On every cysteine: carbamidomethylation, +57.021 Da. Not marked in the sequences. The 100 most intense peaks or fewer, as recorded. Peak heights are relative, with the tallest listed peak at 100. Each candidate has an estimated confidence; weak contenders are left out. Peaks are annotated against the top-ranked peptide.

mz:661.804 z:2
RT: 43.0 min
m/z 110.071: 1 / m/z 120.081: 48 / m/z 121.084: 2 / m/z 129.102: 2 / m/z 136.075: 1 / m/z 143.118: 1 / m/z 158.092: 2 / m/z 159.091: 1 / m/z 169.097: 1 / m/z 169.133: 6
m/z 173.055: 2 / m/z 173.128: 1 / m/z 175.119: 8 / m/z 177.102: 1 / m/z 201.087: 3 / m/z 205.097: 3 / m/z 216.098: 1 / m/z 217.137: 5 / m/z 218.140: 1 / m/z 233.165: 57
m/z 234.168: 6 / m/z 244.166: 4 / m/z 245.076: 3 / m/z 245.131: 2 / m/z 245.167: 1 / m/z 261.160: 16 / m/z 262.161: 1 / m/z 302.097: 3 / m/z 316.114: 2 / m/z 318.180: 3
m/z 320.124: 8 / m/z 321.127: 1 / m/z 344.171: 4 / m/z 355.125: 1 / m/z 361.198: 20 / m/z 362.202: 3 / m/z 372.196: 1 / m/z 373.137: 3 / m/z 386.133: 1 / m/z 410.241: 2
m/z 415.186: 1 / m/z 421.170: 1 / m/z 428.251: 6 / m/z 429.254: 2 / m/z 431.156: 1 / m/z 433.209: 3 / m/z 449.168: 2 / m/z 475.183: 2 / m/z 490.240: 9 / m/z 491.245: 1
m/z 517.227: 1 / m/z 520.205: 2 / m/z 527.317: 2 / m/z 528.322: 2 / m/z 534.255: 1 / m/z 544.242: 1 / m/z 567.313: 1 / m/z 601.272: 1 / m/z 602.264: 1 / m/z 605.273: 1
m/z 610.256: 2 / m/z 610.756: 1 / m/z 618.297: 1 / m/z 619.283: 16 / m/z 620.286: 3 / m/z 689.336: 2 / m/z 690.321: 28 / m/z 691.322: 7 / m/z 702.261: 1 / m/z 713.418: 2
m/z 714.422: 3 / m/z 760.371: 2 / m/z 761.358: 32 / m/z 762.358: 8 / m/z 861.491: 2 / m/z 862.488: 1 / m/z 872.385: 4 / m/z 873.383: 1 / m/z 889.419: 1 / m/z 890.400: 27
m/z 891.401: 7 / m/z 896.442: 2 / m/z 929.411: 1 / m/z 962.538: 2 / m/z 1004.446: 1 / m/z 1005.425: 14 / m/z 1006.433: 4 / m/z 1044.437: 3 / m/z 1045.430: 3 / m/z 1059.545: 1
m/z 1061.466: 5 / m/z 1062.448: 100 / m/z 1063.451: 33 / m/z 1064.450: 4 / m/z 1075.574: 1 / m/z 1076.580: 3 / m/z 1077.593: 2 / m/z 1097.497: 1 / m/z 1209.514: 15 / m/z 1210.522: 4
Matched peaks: 1062.448 y9+, 233.165 a2+, 120.081 imm(F), 1063.451 y9+ isotope, 761.358 y6+, 690.321 y5+, 890.400 y7+, 361.198 y2+, 261.160 b2+, 619.283 y4+, 1209.514 y10+, 1005.425 y8+, 490.240 y3+, 762.358 y6+ isotope, 320.124 int. FGD, 175.119 y1+, 891.401 y7+ isotope, 691.322 y5+ isotope, 234.168 a2+ isotope, 1006.433 y8+ isotope, 1210.522 y10+ isotope, 1064.450 y9+ 2nd isotope, 872.385 y7-H2O+, 344.171 y2-NH3+, 1044.437 y9-H2O+, 318.180 b3+, 205.097 int. FG, 433.209 b4+, 302.097 int. GDE, 620.286 y4+ isotope, 201.087 int. EA, 373.137 int. GDEA, 362.202 y2+ isotope, 245.076 int. DE, 173.055 int. GD, 121.084 imm(F) isotope, 449.168 int. FGDE, 316.114 int. DEA, 158.092 y1-NH3+, 873.383 y7-H2O+ isotope, 544.242 b5-H2O+, 159.091 imm(W), 321.127 int. FGD isotope, 177.102 int. FG-CO, 601.272 y4-H2O+, 491.245 y3+ isotope, 262.161 b2+ isotope
Interpretation: LFGDEAAEQ[Deamidated]WR, probability 99%
Calculated mass: 1321.5939 Da
Protein match: Peroxisomal leader peptide-processing protease (TYSND1, Q2T9J0)

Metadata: organism=Homo sapiens. The sample was digested using trypsin. How were the ions fragmented? By HCD.